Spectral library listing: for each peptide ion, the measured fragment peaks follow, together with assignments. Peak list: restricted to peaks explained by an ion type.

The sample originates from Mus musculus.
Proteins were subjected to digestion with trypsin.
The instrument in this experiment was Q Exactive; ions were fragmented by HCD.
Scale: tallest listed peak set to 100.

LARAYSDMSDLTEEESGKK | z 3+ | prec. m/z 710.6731
147.113 14 y(1)
175.072 12 int(SD-CO)
186.124 6 int(GK)
203.066 13 int(SD)
389.202 5 b(7)²⁺
419.263 14 y(4)
454.222 17 y(8)²⁺
498.238 6 b(9)²⁺
510.763 18 y(9)²⁺
546.746 12 b(10)-H2O²⁺
548.304 14 y(5)
555.749 24 b(10)²⁺
611.794 12 y(11)²⁺
662.368 6 b(6)
662.818 6 b(12)²⁺
677.346 31 y(6)
704.671 6 precursor-H2O³⁺
705.003 14 precursor-NH3³⁺
777.390 70 b(7)
788.373 6 y(7)-H2O
806.391 57 y(7)
889.437 6 y(8)-H2O
890.423 6 b(8)-H2O
907.439 100 y(8)
995.465 7 b(9)
1020.525 18 y(9)
1110.488 90 b(10)
1135.544 22 y(10)
1222.575 16 y(11)
1223.571 25 b(11)
Estimated confidence: secure

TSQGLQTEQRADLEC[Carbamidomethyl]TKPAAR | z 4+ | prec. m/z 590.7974
171.077 6 b(2)-H2O
175.119 9 y(1)
186.087 6 int(QG)
189.087 19 b(2)
216.099 9 int(SQ)
230.150 5 int(TK)
299.135 8 b(3)-H2O
299.172 11 int(QGL)
402.214 15 y(7)²⁺
414.247 66 y(4)
505.929 15 y(13)³⁺
523.278 17 y(9)²⁺
542.342 10 y(5)
548.943 10 y(14)³⁺
582.626 35 y(15)³⁺
625.312 39 y(16)³⁺
643.391 16 y(6)
663.006 22 y(17)³⁺
682.014 100 y(18)³⁺
724.699 25 y(19)³⁺
753.714 7 y(20)³⁺
758.390 11 y(13)²⁺
803.422 17 y(7)
822.911 16 y(14)²⁺
873.436 42 y(15)²⁺
928.954 13 y(16)-NH3²⁺
932.463 6 y(8)
937.463 27 y(16)²⁺
1022.520 11 y(18)²⁺
Estimated confidence: secure

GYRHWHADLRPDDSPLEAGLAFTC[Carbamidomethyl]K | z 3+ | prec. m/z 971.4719
262.086 2 int(TC[Carbamidomethyl])
289.132 2 y(2)-H2O
307.144 22 y(2)
377.194 6 b(3)
408.192 21 y(3)
555.259 13 y(4)
626.301 11 y(5)
646.827 8 b(10)²⁺
752.862 24 b(12)²⁺
796.401 5 y(7)
810.378 54 b(13)²⁺
845.393 4 b(14)-NH3²⁺
853.892 4 b(14)²⁺
867.442 8 y(8)
936.973 5 y(17)-NH3²⁺
945.476 88 y(17)²⁺
958.965 3 b(16)²⁺
959.474 5 b(16)²⁺ M+1
965.481 15 precursor-H2O³⁺
965.802 45 precursor-NH3³⁺
1023.460 100 b(8)
1038.503 2 y(19)²⁺
1059.003 8 b(18)²⁺
1087.512 17 b(19)²⁺
1144.064 11 b(20)²⁺
1179.576 20 b(21)²⁺
1206.625 5 y(11)
1253.108 15 b(22)²⁺
1293.653 28 y(12)
1294.649 29 y(12) M+1
1295.129 14 b(23)-NH3²⁺
1303.642 5 b(23)²⁺
1338.145 7 y(23)-NH3²⁺
1408.678 12 y(13)
1620.756 5 y(15)
Estimated confidence: secure